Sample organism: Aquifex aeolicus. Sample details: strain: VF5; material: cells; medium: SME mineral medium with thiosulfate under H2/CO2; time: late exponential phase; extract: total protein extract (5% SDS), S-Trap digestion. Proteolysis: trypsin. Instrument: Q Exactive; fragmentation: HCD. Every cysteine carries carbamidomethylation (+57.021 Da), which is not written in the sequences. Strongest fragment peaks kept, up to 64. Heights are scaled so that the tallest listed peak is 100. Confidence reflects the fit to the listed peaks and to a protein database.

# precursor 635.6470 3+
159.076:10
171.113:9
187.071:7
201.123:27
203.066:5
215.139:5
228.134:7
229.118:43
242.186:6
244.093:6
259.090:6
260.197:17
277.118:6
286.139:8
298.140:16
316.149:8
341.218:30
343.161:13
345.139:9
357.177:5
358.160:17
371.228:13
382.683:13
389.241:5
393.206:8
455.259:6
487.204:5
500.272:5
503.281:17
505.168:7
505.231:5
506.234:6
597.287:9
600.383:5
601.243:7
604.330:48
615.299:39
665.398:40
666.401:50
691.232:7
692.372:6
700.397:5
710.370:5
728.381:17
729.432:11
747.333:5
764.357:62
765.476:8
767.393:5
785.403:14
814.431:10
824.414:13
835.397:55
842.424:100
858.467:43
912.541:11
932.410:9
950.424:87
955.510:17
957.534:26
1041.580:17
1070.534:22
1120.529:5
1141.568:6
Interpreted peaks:
260.197 → y2
389.241 → y3
503.281 → y4
604.330 → y5
764.357 → y6
382.683 → y6^2
835.397 → y7
950.424 → y8
1120.529 → y10
242.186 → b2
371.228 → b3
500.272 → b4
615.299 → b5
728.381 → b6
785.403 → b7
393.206 → b7^2
842.424 → b8
955.510 → b9
1070.534 → b10
1141.568 → b11
747.333 → y6-NH3
932.410 → y8-H2O
597.287 → b5-H2O
710.370 → b6-H2O
767.393 → b7-H2O
824.414 → b8-H2O
814.431 → a8
159.076 → int DA-CO
171.113 → int LG
187.071 → int DA
201.123 → int DL-CO
228.134 → int LGG
229.118 → int DL
244.093 → int NE
259.090 → int EE
286.139 → int DLG
341.218 → int LGGL
343.161 → int DLGG
345.139 → int TNE
357.177 → int NEL
358.160 → int EDL
487.204 → int IEED
505.168 → int CTNE
What it could be:
- KIEEDLGGLDACTNELK - 99%
Modifications: only the fixed ones
Molecular formula: C79H133N21O31S
Monoisotopic mass: 1903.9197 Da
Precursor error: -0.3 ppm
Bonds covered: 14 of 16
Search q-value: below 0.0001
Stretches of unproven order: K1-I2, L16-K17